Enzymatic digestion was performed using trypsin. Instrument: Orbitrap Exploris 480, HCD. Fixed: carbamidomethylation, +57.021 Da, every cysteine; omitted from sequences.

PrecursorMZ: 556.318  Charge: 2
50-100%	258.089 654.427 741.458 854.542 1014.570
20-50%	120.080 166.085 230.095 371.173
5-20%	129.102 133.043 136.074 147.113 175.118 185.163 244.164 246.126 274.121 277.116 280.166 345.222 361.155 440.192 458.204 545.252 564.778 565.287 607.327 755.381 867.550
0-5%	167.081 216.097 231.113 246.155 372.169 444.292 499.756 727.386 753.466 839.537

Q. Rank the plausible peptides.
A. PCLSPLVVAR (confidence 99%)

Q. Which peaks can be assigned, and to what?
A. {"y8": 854.542, "b2": 258.089, "y7": 741.458, "y6": 654.427, "y9": 1014.570, "a2": 230.095, "b3": 371.173, "y1": 175.118, "b4": 458.204, "internal CL-CO": 246.126, "b4-H2O": 440.192, "internal CL": 274.121, "y3": 345.222, "internal CLS": 361.155, "imm(C(cam))": 133.043, "y2": 246.155, "y4": 444.292}

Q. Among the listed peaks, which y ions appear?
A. y1, y2, y3, y4, y6, y7, y8 and y9.

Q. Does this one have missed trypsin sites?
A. It has none.